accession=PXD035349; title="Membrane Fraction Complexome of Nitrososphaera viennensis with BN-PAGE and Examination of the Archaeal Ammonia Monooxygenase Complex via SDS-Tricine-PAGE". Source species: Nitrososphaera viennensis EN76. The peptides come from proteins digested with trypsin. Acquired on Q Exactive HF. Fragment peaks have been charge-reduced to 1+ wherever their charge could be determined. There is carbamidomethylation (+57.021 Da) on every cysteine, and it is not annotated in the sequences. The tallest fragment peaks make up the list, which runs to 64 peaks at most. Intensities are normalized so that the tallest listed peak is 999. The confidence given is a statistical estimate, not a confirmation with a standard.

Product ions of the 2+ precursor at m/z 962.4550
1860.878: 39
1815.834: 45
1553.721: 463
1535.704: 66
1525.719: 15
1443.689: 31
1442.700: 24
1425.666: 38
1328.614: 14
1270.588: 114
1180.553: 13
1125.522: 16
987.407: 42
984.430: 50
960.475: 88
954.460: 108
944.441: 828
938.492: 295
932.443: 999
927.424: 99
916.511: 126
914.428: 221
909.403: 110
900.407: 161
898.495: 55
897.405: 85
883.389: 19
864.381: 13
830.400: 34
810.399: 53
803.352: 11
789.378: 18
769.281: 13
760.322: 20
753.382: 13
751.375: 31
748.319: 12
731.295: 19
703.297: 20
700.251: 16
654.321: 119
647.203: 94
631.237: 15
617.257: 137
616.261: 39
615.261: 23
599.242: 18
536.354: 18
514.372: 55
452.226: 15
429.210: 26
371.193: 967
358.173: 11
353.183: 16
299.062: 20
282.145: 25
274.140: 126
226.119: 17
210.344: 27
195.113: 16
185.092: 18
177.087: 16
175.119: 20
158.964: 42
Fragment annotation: 177.087 y2, 274.140 y3, 371.193 y4, 1270.588 y14, 358.173 b4, 429.210 b5, 654.321 b7, 751.375 b8, 1180.553 b13, 1425.666 b16, 1553.721 b17, 353.183 y4-H2O, 226.119 b3-NH3, 1535.704 b17-H2O, 1525.719 a17, 282.145 internal PPS
Potential peptides:
  GKGDAPQPPSSGTSTGQPPSA	90%
Matched intensity: 33%
Bond coverage: 9 of 20
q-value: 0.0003
Source protein: Putative signal peptidase I (NVIE_017480, A0A060HR70)
Location: 168-188
Species: Nitrososphaera viennensis
Precursor neutral mass: 1922.895 Da
Order taken from the database: G1-D4, P6-Q7, P9-T13, S14-G16, S20-A21